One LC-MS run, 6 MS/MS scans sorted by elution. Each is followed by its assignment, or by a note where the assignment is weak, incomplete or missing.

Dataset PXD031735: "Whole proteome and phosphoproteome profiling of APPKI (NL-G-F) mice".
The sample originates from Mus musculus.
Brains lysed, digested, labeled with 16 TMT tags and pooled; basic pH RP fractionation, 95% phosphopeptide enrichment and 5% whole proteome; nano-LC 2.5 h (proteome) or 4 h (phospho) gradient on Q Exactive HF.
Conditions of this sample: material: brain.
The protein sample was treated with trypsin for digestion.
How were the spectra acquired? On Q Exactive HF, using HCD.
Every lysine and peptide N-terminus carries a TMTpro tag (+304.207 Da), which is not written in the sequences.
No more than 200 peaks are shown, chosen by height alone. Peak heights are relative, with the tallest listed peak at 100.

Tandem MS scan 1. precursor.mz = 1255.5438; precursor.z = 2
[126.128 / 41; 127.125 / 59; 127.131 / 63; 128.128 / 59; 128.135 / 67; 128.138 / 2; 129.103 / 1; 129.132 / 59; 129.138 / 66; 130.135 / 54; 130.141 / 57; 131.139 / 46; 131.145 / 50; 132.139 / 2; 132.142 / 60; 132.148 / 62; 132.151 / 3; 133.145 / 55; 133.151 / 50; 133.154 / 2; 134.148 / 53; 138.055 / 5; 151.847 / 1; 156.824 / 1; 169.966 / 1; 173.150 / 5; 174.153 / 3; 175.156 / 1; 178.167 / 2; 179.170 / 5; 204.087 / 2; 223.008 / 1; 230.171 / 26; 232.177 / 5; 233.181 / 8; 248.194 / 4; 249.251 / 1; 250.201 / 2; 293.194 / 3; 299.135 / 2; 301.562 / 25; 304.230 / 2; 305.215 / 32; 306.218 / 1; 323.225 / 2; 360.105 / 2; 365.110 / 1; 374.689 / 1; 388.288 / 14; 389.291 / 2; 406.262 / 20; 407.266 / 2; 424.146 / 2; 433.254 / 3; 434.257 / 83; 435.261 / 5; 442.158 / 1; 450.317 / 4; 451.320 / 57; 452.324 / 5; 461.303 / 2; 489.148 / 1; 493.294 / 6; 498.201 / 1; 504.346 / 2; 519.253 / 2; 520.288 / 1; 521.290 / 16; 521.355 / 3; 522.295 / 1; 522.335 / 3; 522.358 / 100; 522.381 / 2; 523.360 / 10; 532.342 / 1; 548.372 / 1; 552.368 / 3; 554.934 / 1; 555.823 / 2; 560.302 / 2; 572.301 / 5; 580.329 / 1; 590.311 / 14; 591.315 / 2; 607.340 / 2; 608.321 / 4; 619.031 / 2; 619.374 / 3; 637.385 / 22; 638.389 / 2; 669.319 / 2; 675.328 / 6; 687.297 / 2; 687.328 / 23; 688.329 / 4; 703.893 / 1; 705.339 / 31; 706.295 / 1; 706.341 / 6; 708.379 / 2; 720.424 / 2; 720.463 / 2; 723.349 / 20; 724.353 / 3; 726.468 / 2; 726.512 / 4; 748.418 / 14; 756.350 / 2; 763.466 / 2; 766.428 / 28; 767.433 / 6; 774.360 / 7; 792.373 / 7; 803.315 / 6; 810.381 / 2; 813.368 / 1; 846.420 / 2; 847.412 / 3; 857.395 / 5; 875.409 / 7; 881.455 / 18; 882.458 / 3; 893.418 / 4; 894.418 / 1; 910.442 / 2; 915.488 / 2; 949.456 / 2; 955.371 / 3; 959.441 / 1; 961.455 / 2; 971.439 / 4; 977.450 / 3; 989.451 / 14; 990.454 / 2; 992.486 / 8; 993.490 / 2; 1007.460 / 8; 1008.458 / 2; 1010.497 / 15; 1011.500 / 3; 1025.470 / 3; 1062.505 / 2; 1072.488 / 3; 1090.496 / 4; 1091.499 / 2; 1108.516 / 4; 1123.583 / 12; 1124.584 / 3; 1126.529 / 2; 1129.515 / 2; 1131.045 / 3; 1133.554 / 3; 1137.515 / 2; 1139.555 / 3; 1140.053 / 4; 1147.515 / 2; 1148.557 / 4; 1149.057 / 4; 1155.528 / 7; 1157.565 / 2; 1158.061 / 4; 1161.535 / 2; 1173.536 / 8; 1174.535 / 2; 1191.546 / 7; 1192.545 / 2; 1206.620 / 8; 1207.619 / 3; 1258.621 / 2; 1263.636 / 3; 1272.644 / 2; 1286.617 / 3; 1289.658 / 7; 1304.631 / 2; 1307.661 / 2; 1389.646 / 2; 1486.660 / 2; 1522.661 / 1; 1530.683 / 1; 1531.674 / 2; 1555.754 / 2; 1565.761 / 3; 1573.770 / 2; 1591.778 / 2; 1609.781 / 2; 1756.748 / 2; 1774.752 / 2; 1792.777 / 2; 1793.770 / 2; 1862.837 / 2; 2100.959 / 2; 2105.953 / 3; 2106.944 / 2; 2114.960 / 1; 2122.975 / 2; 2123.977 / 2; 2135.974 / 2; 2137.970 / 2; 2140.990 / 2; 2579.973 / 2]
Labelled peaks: 126.128 reporter, 127.125 reporter, 127.131 reporter, 128.128 reporter, 128.135 reporter, 128.138 reporter, 129.132 reporter, 129.138 reporter, 130.135 reporter, 130.141 reporter, 131.139 reporter, 131.145 reporter, 132.139 reporter, 132.142 reporter, 132.148 reporter, 132.151 reporter, 133.145 reporter, 133.151 reporter, 133.154 reporter, 134.148 reporter, 305.215 tag ion, 306.218 tag ion iso1, 360.105 internal-DED, 406.262 a1+, 407.266 a1+ iso1, 424.146 internal-T[+79.9663]IE, 434.257 b1+, 435.261 b1+ iso1, 451.320 y1+, 452.324 y1+ iso1, 489.148 internal-EDED, 493.294 a2+, 504.346 y2-H2O+, 521.290 b2+, 522.295 b2+ iso1, 522.358 y2+, 523.360 y2+ iso1, 580.329 a3+, 590.311 b3-H2O+, 591.315 b3-H2O+ iso1, 608.321 b3+, 619.374 y3-H2O+, 637.385 y3+, 638.389 y3+ iso1, 705.339 b4-H2O+, 706.341 b4-H2O+ iso1, 723.349 b4+, 724.353 b4+ iso1, 748.418 y4-H2O+, 766.428 y4+, 767.433 y4+ iso1, 792.373 b5-H3PO4+, 881.455 y5+, 882.458 y5+ iso1, 893.418 b6-H3PO4+, 894.418 b6-H3PO4+ iso1, 992.486 y6-H2O+, 993.490 y6-H2O+ iso1, 1007.460 b7-H3PO4+, 1008.458 b7-H3PO4+ iso1, 1010.497 y6+, 1011.500 y6+ iso1, 1108.516 b8-H3PO4+, 1123.583 y7+, 1124.584 y7+ iso1, 1206.620 y8-H3PO4+, 1207.619 y8-H3PO4+ iso1, 1307.661 y9-H3PO4+
Call: ESSDS[+79.9663]TNTT[+79.9663]IEDEDAK (confidence 60%); alternatively ESSDST[+79.9663]NTT[+79.9663]IEDEDAK (confidence 20%); alternatively ESSDSTNT[+79.9663]T[+79.9663]IEDEDAK (confidence 15%)
The peaks do not settle the modification site.

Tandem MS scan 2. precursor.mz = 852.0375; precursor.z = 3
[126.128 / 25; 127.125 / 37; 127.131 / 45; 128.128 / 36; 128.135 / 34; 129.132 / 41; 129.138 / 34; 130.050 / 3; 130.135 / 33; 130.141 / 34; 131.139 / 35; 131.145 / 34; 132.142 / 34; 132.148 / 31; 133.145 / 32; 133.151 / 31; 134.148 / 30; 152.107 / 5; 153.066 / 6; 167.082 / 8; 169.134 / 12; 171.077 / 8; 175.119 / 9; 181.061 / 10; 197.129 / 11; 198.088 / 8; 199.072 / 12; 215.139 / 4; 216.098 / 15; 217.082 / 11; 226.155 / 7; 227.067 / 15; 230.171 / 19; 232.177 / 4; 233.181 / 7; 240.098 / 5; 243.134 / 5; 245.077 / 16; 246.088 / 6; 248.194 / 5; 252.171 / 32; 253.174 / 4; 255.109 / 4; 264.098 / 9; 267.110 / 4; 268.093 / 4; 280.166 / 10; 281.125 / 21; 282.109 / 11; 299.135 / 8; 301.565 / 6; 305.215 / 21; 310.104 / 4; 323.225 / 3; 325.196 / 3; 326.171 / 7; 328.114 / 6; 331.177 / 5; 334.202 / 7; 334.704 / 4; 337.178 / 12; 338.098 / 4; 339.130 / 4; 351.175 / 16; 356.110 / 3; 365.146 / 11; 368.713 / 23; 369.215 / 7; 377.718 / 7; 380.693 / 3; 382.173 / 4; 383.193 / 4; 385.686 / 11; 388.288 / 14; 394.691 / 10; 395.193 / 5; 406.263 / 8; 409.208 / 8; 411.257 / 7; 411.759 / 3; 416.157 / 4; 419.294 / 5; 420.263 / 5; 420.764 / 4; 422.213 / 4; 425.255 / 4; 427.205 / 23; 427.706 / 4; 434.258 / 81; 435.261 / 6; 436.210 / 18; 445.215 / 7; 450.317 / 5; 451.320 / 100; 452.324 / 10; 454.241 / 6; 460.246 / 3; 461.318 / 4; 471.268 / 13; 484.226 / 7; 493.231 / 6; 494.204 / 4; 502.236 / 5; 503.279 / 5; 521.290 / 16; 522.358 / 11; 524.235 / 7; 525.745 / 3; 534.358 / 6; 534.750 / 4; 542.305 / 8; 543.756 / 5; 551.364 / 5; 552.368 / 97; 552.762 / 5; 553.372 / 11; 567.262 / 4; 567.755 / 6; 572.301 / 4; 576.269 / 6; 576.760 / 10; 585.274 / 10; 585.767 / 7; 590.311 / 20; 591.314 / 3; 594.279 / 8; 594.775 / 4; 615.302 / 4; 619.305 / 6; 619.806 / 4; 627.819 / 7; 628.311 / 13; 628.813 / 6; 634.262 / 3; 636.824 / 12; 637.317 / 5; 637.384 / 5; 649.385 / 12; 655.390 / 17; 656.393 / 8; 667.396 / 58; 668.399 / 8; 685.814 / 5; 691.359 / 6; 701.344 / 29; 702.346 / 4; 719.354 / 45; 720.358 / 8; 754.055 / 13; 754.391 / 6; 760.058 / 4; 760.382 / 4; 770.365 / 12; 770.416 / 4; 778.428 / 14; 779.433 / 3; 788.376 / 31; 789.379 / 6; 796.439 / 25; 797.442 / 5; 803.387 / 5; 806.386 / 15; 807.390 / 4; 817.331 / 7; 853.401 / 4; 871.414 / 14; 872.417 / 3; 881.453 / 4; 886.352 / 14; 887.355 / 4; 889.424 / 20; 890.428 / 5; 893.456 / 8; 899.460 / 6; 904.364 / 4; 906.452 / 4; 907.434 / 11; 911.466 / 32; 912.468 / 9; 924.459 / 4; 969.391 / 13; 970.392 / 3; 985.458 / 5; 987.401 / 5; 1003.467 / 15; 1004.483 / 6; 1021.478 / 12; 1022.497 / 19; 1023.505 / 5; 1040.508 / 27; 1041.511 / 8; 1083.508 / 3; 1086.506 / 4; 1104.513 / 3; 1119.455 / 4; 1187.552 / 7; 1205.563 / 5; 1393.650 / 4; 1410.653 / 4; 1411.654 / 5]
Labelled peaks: 126.128 reporter, 127.125 reporter, 127.131 reporter, 128.128 reporter, 128.135 reporter, 129.132 reporter, 129.138 reporter, 130.135 reporter, 130.141 reporter, 131.139 reporter, 131.145 reporter, 132.142 reporter, 132.148 reporter, 133.145 reporter, 133.151 reporter, 134.148 reporter, 197.129 internal-TI-H2O, 198.088 internal-TN-H2O, 199.072 internal-ES-H2O, 215.139 internal-TI, 216.098 internal-TN, 217.082 internal-ES, 227.067 internal-ED-H2O, 243.134 internal-IE, 245.077 internal-ED, 305.215 tag ion, 325.196 y3-H2O++, 334.202 y3++, 334.704 y3++ iso1, 406.263 a1+, 434.258 b1+, 435.261 b1+ iso1, 451.320 y1+, 452.324 y1+ iso1, 503.279 b2-H2O+, 521.290 b2+, 534.358 y2-H2O+, 552.368 y2+, 553.372 y2+ iso1, 590.311 b3-H3PO4+, 591.314 b3-H3PO4+ iso1, 619.305 y8-NH3++, 619.806 y8-NH3++ iso1, 627.819 y8++, 649.385 y3-H2O+, 667.396 y3+, 668.399 y3+ iso1, 719.354 b4-H3PO4+, 720.358 b4-H3PO4+ iso1, 778.428 y4-H2O+, 779.433 y4-H2O+ iso1, 796.439 y4+, 797.442 y4+ iso1, 806.386 b5-H3PO4+, 807.390 b5-H3PO4+ iso1, 817.331 b4+, 886.352 b5-H2O+, 887.355 b5-H2O+ iso1, 893.456 y5-H2O+, 904.364 b5+, 907.434 b6-H3PO4+, 911.466 y5+, 912.468 y5+ iso1, 987.401 b6-H2O+, 1021.478 b7-H3PO4+, 1022.497 y6-H2O+, 1023.505 y6-H2O+ iso1, 1040.508 y6+, 1041.511 y6+ iso1, 1119.455 b7+
Call: ESS[+79.9663]ESTNT[+79.9663]TIEDEDTK (confidence 50%); alternatively ESS[+79.9663]ESTNTT[+79.9663]IEDEDTK (confidence 45%)
The peaks do not settle the modification site.

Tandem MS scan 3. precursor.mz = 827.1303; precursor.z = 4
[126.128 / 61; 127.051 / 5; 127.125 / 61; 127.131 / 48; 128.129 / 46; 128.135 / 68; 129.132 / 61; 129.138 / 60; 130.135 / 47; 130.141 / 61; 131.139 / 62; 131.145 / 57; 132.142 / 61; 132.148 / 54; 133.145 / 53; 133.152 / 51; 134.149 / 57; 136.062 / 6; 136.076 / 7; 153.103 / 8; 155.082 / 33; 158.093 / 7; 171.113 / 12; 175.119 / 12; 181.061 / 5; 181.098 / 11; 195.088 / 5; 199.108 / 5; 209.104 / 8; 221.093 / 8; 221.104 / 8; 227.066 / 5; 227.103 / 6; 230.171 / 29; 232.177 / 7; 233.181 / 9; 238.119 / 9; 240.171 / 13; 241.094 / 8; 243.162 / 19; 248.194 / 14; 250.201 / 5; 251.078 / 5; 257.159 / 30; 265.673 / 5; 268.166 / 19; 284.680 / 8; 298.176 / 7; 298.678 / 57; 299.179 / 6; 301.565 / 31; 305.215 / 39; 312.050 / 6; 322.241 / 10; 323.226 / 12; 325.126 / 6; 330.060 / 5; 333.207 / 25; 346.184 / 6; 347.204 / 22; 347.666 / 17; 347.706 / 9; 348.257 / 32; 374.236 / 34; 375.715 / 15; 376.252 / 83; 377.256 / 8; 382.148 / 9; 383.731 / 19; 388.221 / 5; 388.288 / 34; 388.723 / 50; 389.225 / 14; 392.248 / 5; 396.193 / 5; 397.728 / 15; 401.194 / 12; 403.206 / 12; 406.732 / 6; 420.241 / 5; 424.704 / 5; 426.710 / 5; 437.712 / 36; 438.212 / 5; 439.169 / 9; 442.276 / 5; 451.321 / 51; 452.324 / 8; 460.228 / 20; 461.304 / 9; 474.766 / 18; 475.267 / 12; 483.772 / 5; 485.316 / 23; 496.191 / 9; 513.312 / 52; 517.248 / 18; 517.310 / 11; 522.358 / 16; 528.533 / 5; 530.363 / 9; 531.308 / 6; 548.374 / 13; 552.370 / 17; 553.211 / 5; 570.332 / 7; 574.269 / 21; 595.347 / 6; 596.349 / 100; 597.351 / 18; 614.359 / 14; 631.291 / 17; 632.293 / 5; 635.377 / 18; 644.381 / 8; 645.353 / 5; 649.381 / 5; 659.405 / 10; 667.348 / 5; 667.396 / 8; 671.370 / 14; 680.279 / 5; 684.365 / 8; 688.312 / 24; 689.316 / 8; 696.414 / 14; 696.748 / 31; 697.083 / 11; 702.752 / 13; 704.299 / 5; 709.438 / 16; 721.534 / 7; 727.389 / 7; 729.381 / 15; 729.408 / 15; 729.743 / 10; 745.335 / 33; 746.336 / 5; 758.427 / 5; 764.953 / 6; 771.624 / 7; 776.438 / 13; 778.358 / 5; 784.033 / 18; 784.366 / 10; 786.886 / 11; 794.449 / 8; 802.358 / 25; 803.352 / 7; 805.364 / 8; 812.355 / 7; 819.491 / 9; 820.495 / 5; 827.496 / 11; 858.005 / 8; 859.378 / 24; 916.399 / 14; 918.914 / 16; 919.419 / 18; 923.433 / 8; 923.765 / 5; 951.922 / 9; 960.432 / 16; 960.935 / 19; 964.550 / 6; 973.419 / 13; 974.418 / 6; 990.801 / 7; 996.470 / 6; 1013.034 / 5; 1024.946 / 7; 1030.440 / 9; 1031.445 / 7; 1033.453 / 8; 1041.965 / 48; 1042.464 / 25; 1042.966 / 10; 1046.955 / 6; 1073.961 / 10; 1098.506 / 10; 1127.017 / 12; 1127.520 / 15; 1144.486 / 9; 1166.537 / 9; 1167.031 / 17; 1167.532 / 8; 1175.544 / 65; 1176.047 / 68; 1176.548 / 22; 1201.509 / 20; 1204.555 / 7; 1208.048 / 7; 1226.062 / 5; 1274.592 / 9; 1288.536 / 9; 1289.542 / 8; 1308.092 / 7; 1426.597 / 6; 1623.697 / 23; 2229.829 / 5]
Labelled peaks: 126.128 reporter, 127.125 reporter, 127.131 reporter, 128.129 reporter, 128.135 reporter, 129.132 reporter, 129.138 reporter, 130.135 reporter, 130.141 reporter, 131.139 reporter, 131.145 reporter, 132.142 reporter, 132.148 reporter, 133.145 reporter, 133.152 reporter, 134.149 reporter, 136.076 imm(Y), 155.082 internal-PG, 158.093 y1-NH3+, 171.113 internal-GI, 175.119 y1+, 181.098 internal-PT-H2O, 199.108 internal-PT, 257.159 b2++, 268.166 internal-PGI, 298.678 b3-H3PO4++, 299.179 b3-H3PO4++ iso1, 305.215 tag ion, 346.184 y4+, 347.204 b4-H3PO4++, 347.666 b3++, 347.706 b4-H3PO4++ iso1, 348.257 a1+, 376.252 b1+, 377.256 b1+ iso1, 396.193 b4++, 397.728 b5-H3PO4++, 403.206 y5+, 437.712 b5-H2O++, 438.212 b5-H2O++ iso1, 460.228 y6+, 474.766 b7-H3PO4++, 475.267 b7-H3PO4++ iso1, 485.316 a2+, 513.312 b2+, 517.248 y7+, 531.308 b8-H3PO4++, 574.269 y8+, 596.349 b3-H3PO4+, 597.351 b3-H3PO4+ iso1, 631.291 y9+, 632.293 y9+ iso1, 688.312 y10+, 689.316 y10+ iso1, 704.299 y21-H2O++, 745.335 y11+, 746.336 y11+ iso1, 794.449 b5-H3PO4+, 802.358 y12+, 803.352 y23-H2O++, 805.364 y30+++, 812.355 y23++, 859.378 y13+, 916.399 y14+, 918.914 y25++, 919.419 y25++ iso1, 973.419 y15+, 974.418 y15+ iso1, 1030.440 y16+, 1031.445 y16+ iso1, 1041.965 y27-CH4SO++, 1042.464 y27-CH4SO++ iso1, 1042.966 y27-CH4SO++ iso2, 1073.961 y27++, 1144.486 y18+, 1201.509 y19+, 1288.536 y20+, 1289.542 y20+ iso1, 1623.697 y23+
Call: AHT[+79.9663]PTPGIYM[+15.9949]GRPTHSGGGGGGGGGGGGGGGGGGR (confidence 55%); alternatively AHTPT[+79.9663]PGIYM[+15.9949]GRPTHSGGGGGGGGGGGGGGGGGGR (confidence 40%)
The peaks do not settle the modification site.

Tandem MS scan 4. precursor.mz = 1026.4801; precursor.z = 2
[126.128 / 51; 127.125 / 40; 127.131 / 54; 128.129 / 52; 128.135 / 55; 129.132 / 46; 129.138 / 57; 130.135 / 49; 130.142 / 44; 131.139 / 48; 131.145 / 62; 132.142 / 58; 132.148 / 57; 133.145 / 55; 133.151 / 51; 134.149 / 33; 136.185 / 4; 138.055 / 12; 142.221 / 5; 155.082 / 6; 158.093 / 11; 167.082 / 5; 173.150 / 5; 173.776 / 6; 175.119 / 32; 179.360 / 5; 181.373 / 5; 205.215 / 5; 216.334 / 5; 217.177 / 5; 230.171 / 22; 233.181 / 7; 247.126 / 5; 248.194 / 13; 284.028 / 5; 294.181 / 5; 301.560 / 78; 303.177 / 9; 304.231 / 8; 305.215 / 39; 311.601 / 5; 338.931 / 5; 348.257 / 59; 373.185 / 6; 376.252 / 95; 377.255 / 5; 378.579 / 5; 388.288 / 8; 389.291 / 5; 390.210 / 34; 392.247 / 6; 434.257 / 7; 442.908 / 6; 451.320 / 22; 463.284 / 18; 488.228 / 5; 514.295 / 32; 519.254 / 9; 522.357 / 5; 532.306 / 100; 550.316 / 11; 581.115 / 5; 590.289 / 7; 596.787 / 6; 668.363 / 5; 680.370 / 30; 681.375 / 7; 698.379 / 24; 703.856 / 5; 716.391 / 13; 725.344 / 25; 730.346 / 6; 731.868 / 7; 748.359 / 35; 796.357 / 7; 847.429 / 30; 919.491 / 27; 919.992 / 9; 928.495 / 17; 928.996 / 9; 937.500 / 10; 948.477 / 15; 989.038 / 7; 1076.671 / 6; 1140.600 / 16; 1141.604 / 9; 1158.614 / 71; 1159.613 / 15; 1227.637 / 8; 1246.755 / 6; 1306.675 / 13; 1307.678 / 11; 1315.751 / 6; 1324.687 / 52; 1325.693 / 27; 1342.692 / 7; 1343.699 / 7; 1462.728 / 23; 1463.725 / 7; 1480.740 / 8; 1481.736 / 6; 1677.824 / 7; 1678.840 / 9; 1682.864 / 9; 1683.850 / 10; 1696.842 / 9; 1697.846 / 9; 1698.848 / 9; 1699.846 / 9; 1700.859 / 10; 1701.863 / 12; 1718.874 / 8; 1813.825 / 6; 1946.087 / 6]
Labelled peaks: 126.128 reporter, 127.125 reporter, 127.131 reporter, 128.129 reporter, 128.135 reporter, 129.132 reporter, 129.138 reporter, 130.135 reporter, 130.142 reporter, 131.139 reporter, 131.145 reporter, 132.142 reporter, 132.148 reporter, 133.145 reporter, 133.151 reporter, 134.149 reporter, 158.093 y1-NH3+, 175.119 y1+, 303.177 y2+, 305.215 tag ion, 348.257 a1+, 373.185 y3-NH3+, 376.252 b1+, 377.255 b1+ iso1, 390.210 y3+, 463.284 b2+, 519.254 y4+, 532.306 b3-H3PO4+, 590.289 y5+, 730.346 y7-H2O+, 748.359 y7+, 796.357 b5-H3PO4+, 847.429 y8+, 948.477 y9+, 1140.600 y11-H2O+, 1141.604 y11-H2O+ iso1, 1158.614 y11+, 1159.613 y11+ iso1, 1227.637 y12-H3PO4+, 1324.687 y13-H3PO4+, 1325.693 y13-H3PO4+ iso1
Call: ASS[+79.9663]PS[+79.9663]PLTVGTAESQR (confidence 90%)
Bonds covered: 11 of 15 | Order taken from the database: S3-S5, P6-L7, G10-T11

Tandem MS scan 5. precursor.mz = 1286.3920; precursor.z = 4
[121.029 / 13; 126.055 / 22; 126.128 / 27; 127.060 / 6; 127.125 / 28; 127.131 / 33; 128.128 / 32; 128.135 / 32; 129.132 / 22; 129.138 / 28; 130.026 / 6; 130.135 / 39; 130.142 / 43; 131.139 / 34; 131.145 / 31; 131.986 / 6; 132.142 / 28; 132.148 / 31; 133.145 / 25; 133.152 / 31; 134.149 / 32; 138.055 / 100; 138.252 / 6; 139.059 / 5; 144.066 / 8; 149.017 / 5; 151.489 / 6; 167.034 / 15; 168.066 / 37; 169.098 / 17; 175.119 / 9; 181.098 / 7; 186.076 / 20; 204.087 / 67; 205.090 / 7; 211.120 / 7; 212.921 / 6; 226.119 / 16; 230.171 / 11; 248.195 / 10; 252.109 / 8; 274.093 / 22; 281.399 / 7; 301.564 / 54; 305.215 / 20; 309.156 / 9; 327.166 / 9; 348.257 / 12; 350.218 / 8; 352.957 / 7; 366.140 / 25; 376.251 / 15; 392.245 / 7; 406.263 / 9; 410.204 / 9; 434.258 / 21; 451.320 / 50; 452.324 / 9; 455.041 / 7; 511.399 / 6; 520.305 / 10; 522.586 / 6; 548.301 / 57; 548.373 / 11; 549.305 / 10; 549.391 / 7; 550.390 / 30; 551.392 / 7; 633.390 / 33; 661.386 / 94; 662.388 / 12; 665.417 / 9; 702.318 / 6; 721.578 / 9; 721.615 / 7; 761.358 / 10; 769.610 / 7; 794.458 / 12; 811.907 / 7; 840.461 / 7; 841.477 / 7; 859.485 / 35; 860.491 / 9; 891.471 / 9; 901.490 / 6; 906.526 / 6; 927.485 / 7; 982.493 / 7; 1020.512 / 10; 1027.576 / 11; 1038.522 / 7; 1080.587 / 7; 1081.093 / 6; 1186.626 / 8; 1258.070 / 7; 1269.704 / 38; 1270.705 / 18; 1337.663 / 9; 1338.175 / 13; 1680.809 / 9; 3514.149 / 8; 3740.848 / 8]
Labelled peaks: 126.128 reporter, 127.125 reporter, 127.131 reporter, 128.128 reporter, 128.135 reporter, 129.132 reporter, 129.138 reporter, 130.135 reporter, 130.142 reporter, 131.139 reporter, 131.145 reporter, 132.142 reporter, 132.148 reporter, 133.145 reporter, 133.152 reporter, 134.149 reporter, 305.215 tag ion, 309.156 internal-PQT-H2O, 327.166 internal-PQT, 350.218 internal-VIH, 406.263 a1+, 434.258 b1+, 451.320 y1+, 452.324 y1+ iso1, 520.305 a2+, 548.301 b2+, 549.305 b2+ iso1, 550.390 y2+, 551.392 y2+ iso1, 633.390 a3+, 661.386 b3+, 662.388 b3+ iso1, 665.417 y3+, 794.458 y4+, 841.477 b5-H2O+, 859.485 b5+, 860.491 b5+ iso1, 891.471 y5-H2O+, 1020.512 y6-H2O+, 1027.576 b7+, 1038.522 y6+, 1080.587 b17++, 1081.093 b17++ iso1, 1186.626 b19++, 1269.704 b9+, 1270.705 b9+ iso1
Call: ENIPTPALEPQTTVIHNPDGNKES[+79.9663]TESSNTTIEDEDVK (confidence 20%); alternatively ENIPTPALEPQTTVIHNPDGNKESTES[+79.9663]SNTTIEDEDVK (confidence 15%); alternatively ENIPTPALEPQTTVIHNPDGNKESTESS[+79.9663]NTTIEDEDVK (confidence 15%); alternatively ENIPTPALEPQTTVIHNPDGNKESTESSNT[+79.9663]TIEDEDVK (confidence 10%); alternatively something else (confidence 40%)
The peaks do not settle the modification site.

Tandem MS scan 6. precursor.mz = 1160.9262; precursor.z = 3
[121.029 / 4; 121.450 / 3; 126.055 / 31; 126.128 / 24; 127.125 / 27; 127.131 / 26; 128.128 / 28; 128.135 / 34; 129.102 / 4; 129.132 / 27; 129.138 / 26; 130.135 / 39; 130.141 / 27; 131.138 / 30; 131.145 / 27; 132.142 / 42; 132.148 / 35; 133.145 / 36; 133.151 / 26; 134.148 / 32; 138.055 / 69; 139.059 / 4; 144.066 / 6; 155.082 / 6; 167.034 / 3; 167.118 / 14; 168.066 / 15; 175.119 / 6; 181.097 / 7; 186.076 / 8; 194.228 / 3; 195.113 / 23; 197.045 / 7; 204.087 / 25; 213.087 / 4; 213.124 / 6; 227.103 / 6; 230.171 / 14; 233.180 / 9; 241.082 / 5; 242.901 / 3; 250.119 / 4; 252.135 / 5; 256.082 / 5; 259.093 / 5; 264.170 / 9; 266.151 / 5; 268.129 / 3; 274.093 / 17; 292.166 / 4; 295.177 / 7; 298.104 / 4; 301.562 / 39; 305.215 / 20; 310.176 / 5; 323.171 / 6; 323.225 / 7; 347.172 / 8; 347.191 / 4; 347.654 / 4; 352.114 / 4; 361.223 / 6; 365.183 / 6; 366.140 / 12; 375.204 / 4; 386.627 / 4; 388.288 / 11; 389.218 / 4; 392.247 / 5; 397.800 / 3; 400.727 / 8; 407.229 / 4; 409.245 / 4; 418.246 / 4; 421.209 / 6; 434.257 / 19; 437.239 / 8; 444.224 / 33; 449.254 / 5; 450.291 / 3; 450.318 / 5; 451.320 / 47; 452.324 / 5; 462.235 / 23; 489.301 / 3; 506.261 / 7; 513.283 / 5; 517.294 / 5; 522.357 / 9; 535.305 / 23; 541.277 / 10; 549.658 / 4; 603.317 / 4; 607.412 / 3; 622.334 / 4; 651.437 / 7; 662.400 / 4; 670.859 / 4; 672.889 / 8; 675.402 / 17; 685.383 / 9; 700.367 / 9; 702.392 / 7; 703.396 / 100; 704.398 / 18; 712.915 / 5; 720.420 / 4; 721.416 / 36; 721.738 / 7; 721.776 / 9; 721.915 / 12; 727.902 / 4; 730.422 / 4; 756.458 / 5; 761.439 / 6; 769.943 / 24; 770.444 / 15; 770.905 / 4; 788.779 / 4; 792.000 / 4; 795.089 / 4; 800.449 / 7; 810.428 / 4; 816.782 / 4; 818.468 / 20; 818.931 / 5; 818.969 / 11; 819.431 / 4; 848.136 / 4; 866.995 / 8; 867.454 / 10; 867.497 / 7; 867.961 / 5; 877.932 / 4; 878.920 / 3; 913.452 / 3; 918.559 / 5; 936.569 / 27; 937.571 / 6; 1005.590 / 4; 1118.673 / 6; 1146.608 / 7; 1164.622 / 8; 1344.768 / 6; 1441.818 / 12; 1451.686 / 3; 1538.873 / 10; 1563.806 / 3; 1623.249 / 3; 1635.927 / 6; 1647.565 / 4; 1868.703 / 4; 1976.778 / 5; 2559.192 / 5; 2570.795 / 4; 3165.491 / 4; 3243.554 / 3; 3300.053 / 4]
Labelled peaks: 126.128 reporter, 127.125 reporter, 127.131 reporter, 128.128 reporter, 128.135 reporter, 129.132 reporter, 129.138 reporter, 130.135 reporter, 130.141 reporter, 131.138 reporter, 131.145 reporter, 132.142 reporter, 132.148 reporter, 133.145 reporter, 133.151 reporter, 134.148 reporter, 266.151 internal-PAP, 292.166 internal-PPP, 305.215 tag ion, 389.218 internal-PPPP, 421.209 internal-PPPE, 434.257 b1+, 437.239 internal-PPEI, 451.320 y1+, 452.324 y1+ iso1, 517.294 b2-H2O+, 535.305 b2+, 651.437 y3+, 672.889 y10-H3PO4++, 675.402 a4+, 685.383 b4-H2O+, 703.396 b4+, 704.398 b4+ iso1, 721.416 y11-H3PO4++, 721.915 y11-H3PO4++ iso1, 769.943 y12-H3PO4++, 770.444 y12-H3PO4++ iso1, 800.449 b5+, 818.468 y13-H3PO4++, 818.931 y12++, 818.969 y13-H3PO4++ iso1, 819.431 y12++ iso1, 866.995 y14-H3PO4++, 867.454 y13++, 867.497 y14-H3PO4++ iso1, 867.961 y13++ iso1, 918.559 y6-H2O+, 936.569 y6+, 937.571 y6+ iso1, 1005.590 y7-H3PO4+, 1118.673 y8-H3PO4+, 1164.622 b9-H3PO4+, 1344.768 y10-H3PO4+, 1441.818 y11-H3PO4+, 1538.873 y12-H3PO4+, 1635.927 y13-H3PO4+
Call: ETPAPPPST[+79.9663]PPPPPPPPPEIS[+79.9663]PSTSLK (confidence 75%); alternatively ETPAPPPS[+79.9663]TPPPPPPPPPEIS[+79.9663]PSTSLK (confidence 25%)
The peaks do not settle the modification site.